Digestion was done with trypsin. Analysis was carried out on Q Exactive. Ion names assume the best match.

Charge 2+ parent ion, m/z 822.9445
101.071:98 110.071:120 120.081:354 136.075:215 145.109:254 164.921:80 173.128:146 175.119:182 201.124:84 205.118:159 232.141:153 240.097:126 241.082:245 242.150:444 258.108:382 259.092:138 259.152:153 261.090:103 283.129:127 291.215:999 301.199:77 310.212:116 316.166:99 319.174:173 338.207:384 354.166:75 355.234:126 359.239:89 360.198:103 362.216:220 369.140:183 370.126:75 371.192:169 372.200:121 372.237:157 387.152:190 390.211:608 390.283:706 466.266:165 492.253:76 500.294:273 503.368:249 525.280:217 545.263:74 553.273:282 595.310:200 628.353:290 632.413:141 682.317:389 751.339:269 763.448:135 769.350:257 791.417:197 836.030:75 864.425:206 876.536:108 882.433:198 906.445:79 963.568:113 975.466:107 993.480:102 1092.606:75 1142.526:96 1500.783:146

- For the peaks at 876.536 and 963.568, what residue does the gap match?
  The peaks are 87.032 apart, matching serine (S) with residue mass 87.032.

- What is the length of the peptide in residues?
  Peptide length = 12 residues.

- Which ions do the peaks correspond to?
    291.22 y1
  390.28 y2
  503.37 y3
  632.41 y4
  763.45 y5
  876.54 y6
  963.57 y7
  1092.61 y8
  232.14 b1
  319.17 b2
  390.21 b3
  553.27 b4
  682.32 b5
  769.35 b6
  882.43 b7
  1142.53 b9
  372.20 b3-18
  751.34 b6-18
  864.43 b7-18
  362.22 a3
  525.28 a4
  173.13 internal SL-28
  201.12 internal SL
  261.09 internal ME
  136.08 immonium Y
  145.11 intact tag

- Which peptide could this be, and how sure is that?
  1. (itraq4)-SSAYESLMEIVK(itraq4) (confidence 99%)

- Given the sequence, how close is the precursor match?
  The computed m/z is 822.9415; the error is therefore +3.7 ppm.

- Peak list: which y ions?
  y1, y2, y3, y4, y5, y6, y7 and y8.

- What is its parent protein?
  Importin subunit beta-1 (Kpnb1, P70168), residues 526 to 537.